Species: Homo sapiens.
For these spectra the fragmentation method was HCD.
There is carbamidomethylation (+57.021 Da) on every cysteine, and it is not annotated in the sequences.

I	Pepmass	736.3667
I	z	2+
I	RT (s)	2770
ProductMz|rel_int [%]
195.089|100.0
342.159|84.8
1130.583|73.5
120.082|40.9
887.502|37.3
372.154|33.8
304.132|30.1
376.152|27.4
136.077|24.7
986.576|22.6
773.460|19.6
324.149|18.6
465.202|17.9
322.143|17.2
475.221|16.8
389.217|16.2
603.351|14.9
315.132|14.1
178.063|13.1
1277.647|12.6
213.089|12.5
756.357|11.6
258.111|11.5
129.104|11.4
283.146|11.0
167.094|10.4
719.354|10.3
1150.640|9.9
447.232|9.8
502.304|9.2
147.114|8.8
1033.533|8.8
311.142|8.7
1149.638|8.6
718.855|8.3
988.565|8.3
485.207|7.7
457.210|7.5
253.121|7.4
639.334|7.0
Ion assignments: 120.082 immonium F | 129.104 y1-H2O | 147.114 y1 | 167.094 a2 | 195.089 b2 | 324.149 b3-H2O | 342.159 b3 | 639.334 y11++ | 1033.533 y9 | 1130.583 y10 | 1277.647 y11
Proposed sequence: GHFPGPEFLDVEK - highly likely, 90%
Modified residues: none
Chemical formula: C69H98N16O20
Precursor error: +3.1 ppm
Protein's organism: Homo sapiens